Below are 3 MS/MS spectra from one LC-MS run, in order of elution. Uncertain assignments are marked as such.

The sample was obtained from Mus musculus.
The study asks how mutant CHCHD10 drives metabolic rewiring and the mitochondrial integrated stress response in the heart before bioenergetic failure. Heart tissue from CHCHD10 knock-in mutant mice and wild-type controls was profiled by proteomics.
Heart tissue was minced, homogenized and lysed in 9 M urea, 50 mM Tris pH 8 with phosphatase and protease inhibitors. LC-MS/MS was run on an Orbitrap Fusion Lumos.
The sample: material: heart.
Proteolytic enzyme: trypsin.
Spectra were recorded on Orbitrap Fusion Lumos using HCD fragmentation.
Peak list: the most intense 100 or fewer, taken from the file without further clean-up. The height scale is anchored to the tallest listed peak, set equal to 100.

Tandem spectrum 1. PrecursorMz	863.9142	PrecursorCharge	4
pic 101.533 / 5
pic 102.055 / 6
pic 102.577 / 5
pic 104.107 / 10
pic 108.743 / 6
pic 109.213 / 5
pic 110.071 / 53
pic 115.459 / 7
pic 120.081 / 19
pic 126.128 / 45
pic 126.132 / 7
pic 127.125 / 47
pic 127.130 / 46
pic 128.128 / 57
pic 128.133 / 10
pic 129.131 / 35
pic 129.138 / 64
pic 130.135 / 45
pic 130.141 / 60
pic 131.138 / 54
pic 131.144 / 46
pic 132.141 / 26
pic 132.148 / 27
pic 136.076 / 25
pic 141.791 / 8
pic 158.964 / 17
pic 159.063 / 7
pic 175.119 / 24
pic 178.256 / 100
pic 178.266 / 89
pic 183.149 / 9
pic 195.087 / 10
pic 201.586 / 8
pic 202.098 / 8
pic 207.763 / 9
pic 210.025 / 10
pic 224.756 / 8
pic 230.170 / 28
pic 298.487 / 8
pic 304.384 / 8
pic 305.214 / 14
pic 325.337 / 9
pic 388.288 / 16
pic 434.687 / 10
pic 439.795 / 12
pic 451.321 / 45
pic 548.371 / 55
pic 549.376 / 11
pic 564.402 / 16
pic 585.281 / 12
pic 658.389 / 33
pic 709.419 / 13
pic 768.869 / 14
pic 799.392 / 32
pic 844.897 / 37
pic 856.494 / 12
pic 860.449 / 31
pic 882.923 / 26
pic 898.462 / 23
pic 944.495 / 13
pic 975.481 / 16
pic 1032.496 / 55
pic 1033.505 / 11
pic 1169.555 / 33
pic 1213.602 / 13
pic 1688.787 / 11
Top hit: (tmtpro)-FW(diox)EVISDEHGIDPTGTYHGDSDLQLER
ID confidence: 40%
Competing matches: none
Peak assignments:
imm E: 102.055
imm H: 110.071
imm F: 120.081
tag reporter: 126.128
tag reporter: 126.132
tag reporter: 127.125
tag reporter: 127.130
tag reporter: 128.128
tag reporter: 128.133
tag reporter: 129.131
tag reporter: 129.138
tag reporter: 130.135
tag reporter: 130.141
tag reporter: 131.138
tag reporter: 131.144
tag reporter: 132.141
tag reporter: 132.148
imm Y: 136.076
y1: 175.119
HG internal: 195.087
cleaved tag: 305.214
y10 2+: 585.281
y5: 658.389
b10 2+: 768.869
b3: 799.392
y15 2+: 844.897
y7: 860.449
b12 2+: 882.923
b4: 898.462
y8: 975.481
y9: 1032.496
y9 isotope: 1033.505
y10: 1169.555
b7: 1213.602
y15: 1688.787

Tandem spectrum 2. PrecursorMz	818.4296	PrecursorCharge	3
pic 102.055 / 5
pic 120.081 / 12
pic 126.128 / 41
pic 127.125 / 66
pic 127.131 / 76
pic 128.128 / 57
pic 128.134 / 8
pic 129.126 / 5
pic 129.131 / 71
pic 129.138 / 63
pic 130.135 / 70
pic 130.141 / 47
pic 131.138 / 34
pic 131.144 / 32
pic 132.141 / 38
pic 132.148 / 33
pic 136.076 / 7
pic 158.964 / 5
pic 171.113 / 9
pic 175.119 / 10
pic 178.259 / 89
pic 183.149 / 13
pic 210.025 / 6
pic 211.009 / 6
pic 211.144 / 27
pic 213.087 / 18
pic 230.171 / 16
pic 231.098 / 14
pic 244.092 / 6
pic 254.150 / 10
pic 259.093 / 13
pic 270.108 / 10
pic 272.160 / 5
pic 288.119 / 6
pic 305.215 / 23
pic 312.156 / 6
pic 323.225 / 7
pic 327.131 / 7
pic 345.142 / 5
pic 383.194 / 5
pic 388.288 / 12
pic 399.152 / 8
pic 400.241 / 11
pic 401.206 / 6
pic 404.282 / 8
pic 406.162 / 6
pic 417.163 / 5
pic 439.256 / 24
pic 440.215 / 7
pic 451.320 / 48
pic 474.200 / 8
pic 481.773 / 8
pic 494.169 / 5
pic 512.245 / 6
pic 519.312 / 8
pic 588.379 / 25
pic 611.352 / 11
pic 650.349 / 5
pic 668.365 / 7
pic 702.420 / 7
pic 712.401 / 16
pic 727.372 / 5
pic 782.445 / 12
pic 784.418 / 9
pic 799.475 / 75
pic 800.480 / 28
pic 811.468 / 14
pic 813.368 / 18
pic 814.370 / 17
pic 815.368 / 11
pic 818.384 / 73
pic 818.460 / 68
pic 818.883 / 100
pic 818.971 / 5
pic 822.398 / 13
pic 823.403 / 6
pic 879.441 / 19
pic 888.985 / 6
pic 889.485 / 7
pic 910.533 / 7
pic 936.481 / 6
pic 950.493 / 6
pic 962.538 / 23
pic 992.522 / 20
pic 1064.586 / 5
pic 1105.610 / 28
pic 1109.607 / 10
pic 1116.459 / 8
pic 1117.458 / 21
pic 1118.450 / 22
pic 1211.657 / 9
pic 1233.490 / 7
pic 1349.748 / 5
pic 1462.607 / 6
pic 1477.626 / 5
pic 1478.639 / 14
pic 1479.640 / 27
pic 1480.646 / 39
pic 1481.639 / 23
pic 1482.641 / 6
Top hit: LGTEEFPLIDQTFYPNHK(tmtpro)
ID confidence: 99%
Competing matches: none
PTMs: a TMTpro tag on K18; Elemental formula: C108[13C]7H170N24[15N]2O33; Theoretical neutral mass: 2452.2599 Da; Error: +2.9 ppm; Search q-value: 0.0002; Protein: Synapsin-1 (Syn1, O88935); Order not fixed by the main ion series: L1-G2, E5-F6, P7-I9, D10-T12
Peak assignments:
imm E: 102.055
imm F: 120.081
tag reporter: 126.128
tag reporter: 127.125
tag reporter: 127.131
tag reporter: 128.128
tag reporter: 128.134
tag reporter: 129.126
tag reporter: 129.131
tag reporter: 129.138
tag reporter: 130.135
tag reporter: 130.141
tag reporter: 131.138
tag reporter: 131.144
tag reporter: 132.141
tag reporter: 132.148
imm Y: 136.076
b2: 171.113
b3-H2O: 254.150
GTE-H2O internal: 270.108
b3: 272.160
GTE internal: 288.119
cleaved tag: 305.215
DQT-H2O internal: 327.131
DQT internal: 345.142
b4-H2O: 383.194
y4 2+: 400.241
b4: 401.206
EEF internal: 406.162
GTEE internal: 417.163
PLID internal: 439.256
y1: 451.320
y5 2+: 481.773
y2: 588.379
PLIDQT internal: 668.365
y3: 702.420
y9 2+: 727.372
y4-NH3: 782.445
y4: 799.475
y4 isotope: 800.480
y12 2+: 888.985
y12 2+ isotope: 889.485
y5: 962.538
y6: 1109.607

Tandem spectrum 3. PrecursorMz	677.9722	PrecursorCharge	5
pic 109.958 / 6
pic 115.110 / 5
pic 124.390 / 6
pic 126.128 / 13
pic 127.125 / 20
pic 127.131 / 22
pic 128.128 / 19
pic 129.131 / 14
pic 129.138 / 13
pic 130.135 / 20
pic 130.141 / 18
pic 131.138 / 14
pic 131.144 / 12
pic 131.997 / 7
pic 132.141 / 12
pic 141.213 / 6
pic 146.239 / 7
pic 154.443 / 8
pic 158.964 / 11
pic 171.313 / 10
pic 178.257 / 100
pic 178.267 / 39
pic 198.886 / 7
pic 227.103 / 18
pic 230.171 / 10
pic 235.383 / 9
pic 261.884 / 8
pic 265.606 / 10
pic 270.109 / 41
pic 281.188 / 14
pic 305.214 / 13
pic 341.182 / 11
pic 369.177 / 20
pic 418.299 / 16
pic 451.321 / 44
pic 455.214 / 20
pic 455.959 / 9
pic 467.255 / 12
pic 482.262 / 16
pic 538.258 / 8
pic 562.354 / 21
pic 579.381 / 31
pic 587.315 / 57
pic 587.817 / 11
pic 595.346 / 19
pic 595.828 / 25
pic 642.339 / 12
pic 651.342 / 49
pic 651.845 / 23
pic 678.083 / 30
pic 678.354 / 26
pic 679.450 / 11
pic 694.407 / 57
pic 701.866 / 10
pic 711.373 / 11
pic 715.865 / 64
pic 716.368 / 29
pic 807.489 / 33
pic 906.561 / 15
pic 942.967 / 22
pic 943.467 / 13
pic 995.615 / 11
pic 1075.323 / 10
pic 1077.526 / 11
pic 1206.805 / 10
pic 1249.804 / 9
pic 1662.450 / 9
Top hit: (tmtpro)-ILFHGEGDQEPELDPGDVIIVLDQK(tmtpro) selected as M+1
ID confidence: 90%
Competing matches: none
PTMs: a TMTpro tag on the N-terminus and a TMTpro tag on K25; Elemental formula: C140[13C]14H244N32[15N]4O48; Theoretical neutral mass: 3383.8110 Da; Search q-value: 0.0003; Protein: DnaJ homolog subfamily A member 4 (Dnaja4, Q9JMC3); Order not fixed by the main ion series: L2-D8, P11-D14, P15-D17, V18-I20
Peak assignments:
tag reporter: 126.128
tag reporter: 127.125
tag reporter: 127.131
tag reporter: 128.128
tag reporter: 129.131
tag reporter: 129.138
tag reporter: 130.135
tag reporter: 130.141
tag reporter: 131.138
tag reporter: 131.144
tag reporter: 132.141
EP internal: 227.103
DPG internal: 270.109
cleaved tag: 305.214
PGDV internal: 369.177
b1: 418.299
y1: 451.321
PELD internal: 455.214
PGDVI internal: 482.262
y2-NH3: 562.354
y2: 579.381
b8 2+: 587.315
b8 2+ isotope: 587.817
PGDVII internal: 595.346
b9-H2O 2+: 642.339
b9 2+: 651.342
b9 2+ isotope: 651.845
y3: 694.407
b10 2+: 715.865
b10 2+ isotope: 716.368
y4: 807.489
y5: 906.561
b14 2+: 942.967
b14 2+ isotope: 943.467
b17 2+: 1077.526